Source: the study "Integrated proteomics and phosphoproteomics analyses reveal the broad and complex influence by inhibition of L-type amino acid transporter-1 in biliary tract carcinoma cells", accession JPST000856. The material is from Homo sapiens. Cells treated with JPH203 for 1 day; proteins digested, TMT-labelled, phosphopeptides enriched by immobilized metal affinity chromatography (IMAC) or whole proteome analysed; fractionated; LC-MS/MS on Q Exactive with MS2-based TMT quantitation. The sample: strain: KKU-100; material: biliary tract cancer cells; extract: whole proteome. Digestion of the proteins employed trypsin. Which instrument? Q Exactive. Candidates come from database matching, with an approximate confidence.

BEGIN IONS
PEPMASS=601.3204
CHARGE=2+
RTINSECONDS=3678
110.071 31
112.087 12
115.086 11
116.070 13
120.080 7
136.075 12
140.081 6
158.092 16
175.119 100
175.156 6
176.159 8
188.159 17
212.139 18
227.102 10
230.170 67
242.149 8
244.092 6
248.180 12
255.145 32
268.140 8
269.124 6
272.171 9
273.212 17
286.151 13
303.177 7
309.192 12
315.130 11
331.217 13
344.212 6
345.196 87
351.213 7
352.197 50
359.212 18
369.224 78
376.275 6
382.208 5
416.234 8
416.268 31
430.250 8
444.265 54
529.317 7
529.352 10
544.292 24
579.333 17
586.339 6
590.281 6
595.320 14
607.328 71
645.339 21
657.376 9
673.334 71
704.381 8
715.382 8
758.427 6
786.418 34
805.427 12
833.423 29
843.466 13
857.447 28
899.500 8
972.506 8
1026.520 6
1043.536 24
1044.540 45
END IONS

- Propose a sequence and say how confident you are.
  (+229.16)-DVYPEPPR [fairly confident]

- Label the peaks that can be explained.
  175.119 (y1), 272.171 (y2), 369.224 (y3), 595.320 (y5), 857.447 (y7), 345.196 (b1), 444.265 (b2), 607.328 (b3), 704.381 (b4), 833.423 (b5), 158.092 (y1-17), 255.145 (y2-17), 351.213 (y3-18), 352.197 (y3-17), 416.268 (a2), 579.333 (a3), 805.427 (a5), 227.102 (internal PE), 112.087 (immonium R-17), 136.075 (immonium Y), 230.170 (cleaved tag)
Looks chimeric with: (+229.16)-EANEILQR [z=2] - 303.177 (y2), 430.250 (b2), 544.292 (b3), 673.334 (b4), 786.418 (b5), 843.466 (y7), 899.500 (b6)